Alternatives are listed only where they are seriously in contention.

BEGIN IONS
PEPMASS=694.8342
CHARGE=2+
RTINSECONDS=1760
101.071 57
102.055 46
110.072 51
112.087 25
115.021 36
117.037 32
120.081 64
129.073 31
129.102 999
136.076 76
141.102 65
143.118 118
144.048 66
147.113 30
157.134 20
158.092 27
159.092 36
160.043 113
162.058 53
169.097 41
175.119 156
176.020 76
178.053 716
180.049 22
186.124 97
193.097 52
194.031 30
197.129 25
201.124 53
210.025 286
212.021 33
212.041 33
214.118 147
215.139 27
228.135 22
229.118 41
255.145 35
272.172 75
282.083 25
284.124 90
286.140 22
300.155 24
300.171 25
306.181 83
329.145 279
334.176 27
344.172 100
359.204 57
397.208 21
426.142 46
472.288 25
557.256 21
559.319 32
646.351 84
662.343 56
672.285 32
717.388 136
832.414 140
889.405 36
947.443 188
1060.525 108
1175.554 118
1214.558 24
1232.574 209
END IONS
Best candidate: [Carbamidomethyl]-VGDLDDASSLSPR
Estimated confidence: 85%
PTMs: carbamidomethylation on the N-terminus | Formula: C56H93N17O24 | Error: -2.9 ppm | Bond coverage: 12 of 12
Peak labels: y(1)+ (175.12), y(2)+ (272.17), y(3)+ (359.20), y(4)+ (472.29), y(5)+ (559.32), y(6)+ (646.35), y(7)+ (717.39), y(8)+ (832.41), y(9)+ (947.44), y(10)+ (1060.53), y(11)+ (1175.55), y(12)+ (1232.57), b(2)+ (214.12), b(3)+ (329.15), b(5)+ (557.26), b(6)+ (672.29), b(12)+ (1214.56), y(1)-NH3+ (158.09), y(2)-NH3+ (255.15), a(1)+ (129.10), a(2)+ (186.12), internal SL (201.12), internal DL (229.12), internal GDL (286.14), R-NH3 immonium (112.09)

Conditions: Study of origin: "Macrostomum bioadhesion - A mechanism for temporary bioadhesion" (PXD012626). Sample from Macrostomum lignano. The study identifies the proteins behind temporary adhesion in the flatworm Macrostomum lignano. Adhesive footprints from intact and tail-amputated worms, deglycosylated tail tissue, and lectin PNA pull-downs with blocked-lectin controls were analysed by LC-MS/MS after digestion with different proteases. Recorded for this sample: strain: DV1; material: adhesive footprints. Proteins were cut into peptides with trypsin. MS2 spectra: HCD, acquired on Q Exactive.